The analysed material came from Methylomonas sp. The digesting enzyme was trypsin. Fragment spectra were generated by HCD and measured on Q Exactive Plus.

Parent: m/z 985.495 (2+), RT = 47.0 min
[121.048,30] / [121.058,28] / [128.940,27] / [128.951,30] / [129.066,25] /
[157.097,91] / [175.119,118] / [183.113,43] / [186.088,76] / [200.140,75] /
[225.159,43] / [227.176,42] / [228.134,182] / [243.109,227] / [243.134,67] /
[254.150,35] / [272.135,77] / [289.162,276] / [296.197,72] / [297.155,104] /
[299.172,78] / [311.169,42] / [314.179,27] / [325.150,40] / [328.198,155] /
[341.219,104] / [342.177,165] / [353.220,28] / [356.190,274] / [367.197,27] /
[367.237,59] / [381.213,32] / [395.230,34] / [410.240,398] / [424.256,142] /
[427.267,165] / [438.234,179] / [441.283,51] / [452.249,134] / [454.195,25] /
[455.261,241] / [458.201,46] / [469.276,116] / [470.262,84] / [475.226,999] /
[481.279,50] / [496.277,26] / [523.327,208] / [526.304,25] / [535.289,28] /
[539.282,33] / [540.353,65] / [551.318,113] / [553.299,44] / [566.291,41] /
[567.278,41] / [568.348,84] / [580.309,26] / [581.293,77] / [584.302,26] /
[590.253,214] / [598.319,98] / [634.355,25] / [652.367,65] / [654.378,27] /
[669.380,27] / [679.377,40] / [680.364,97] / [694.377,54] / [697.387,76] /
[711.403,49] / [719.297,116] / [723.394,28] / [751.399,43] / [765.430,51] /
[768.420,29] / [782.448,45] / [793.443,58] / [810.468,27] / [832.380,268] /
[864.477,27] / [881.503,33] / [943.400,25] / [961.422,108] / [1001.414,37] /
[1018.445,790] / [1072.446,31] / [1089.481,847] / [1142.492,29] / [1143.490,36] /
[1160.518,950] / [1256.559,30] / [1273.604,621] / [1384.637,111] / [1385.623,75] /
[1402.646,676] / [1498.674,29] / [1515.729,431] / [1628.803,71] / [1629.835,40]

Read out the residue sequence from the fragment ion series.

The precursor is at m/z 985.495, its charge is 2+, and its neutral mass is 1968.975 Da.

Start at 19.018 (water plus a proton) and follow the y series from the C-terminus:
y1 175.119: +156.101 = R
y2 289.162: +114.043 = N
y(n) 475.226: +186.064 = a gap (could be W, or A + D, or E + G, in either order)
y(n) 590.253: +115.027 = D
y(n) 719.297: +129.044 = E
y(n) 832.380: +113.083 = L/I
y(n) 961.422: +129.042 = E
y(n) 1018.445: +57.023 = G
y(n) 1089.481: +71.036 = A
y(n) 1160.518: +71.037 = A
y(n) 1273.604: +113.086 = L/I
y(n) 1402.646: +129.042 = E
y(n) 1515.729: +113.083 = L/I
y(n) 1628.803: +113.074 = L/I
Step from the final y ion to the whole peptide (MH+): 341.18 = a gap (residues unknown)

With a proton (1.007) as the starting point, the b ladder from the N-terminus reads:
b(n) 157.097: +156.090 = a gap (could be R, or G + V, in either order)
b(n) 228.134: +71.037 = A
b(n) 342.177: +114.043 = N
b(n) 455.261: +113.084 = L/I
b(n) 568.348: +113.087 = L/I
b(n) 697.387: +129.039 = E
b(n) 810.468: +113.081 = L/I
b(n) 881.503: +71.035 = A

From these steps alone: [156.090]ANLLELAAGELED[186.064]NR. L stands for leucine or isoleucine, which have the same mass.

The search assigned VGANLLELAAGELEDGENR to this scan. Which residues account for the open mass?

VG weighs 156.090, for the gap of 156.090.
GE weighs 186.064, for the gap of 186.064.
The whole peptide comes to 1968.975 Da, against 1968.975 measured.

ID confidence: confident
Annotated peaks: 129.066 = internal GA | 157.097 = b2+ | 175.119 = y1+ | 186.088 = internal AN | 200.140 = a3+ | 227.176 = internal LL | 228.134 = b3+ | 243.109 = internal GAN | 243.134 = internal LE | 272.135 = y2-NH3+ | 289.162 = y2+ | 299.172 = internal ANL | 325.150 = b4-NH3+ | 341.219 = internal NLL | 342.177 = b4+ | 356.190 = internal GANL | 427.267 = a5+ | 438.234 = b5-NH3+ | 455.261 = b5+ | 458.201 = y4-NH3+ | 470.262 = internal NLLE | 475.226 = y4+ | 540.353 = a6+ | 551.318 = b6-NH3+ | 568.348 = b6+ | 590.253 = y5+ | 679.377 = b7-H2O+ | 680.364 = b7-NH3+ | 697.387 = b7+ | 719.297 = y6+ | 793.443 = b8-NH3+ | 810.468 = b8+ | 832.380 = y7+ | 864.477 = b9-NH3+ | 881.503 = b9+ | 961.422 = y8+ | 1001.414 = y9-NH3+ | 1018.445 = y9+ | 1072.446 = y10-NH3+ | 1089.481 = y10+ | 1143.490 = y11-NH3+ | 1160.518 = y11+ | 1273.604 = y12+ | 1384.637 = y13-H2O+ | 1385.623 = y13-NH3+ | 1402.646 = y13+ | 1515.729 = y14+ | 1628.803 = y15+